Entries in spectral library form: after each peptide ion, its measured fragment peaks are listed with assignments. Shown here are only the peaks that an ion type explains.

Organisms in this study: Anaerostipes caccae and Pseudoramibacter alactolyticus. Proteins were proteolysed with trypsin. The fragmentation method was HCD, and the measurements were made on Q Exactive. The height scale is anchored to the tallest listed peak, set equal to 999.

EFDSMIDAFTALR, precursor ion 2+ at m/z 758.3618
120.08	676	immonium F
158.09	126	y1-NH3
175.12	264	y1
249.12	590	a2
259.11	236	b2-H2O
374.13	209	b3-H2O
460.29	149	y4
461.17	274	b4-H2O
607.35	158	y5
678.39	470	y6
793.42	999	y7
906.50	875	y8
1037.53	212	y9
1124.56	326	y10
1239.61	498	y11
Conf.: 99%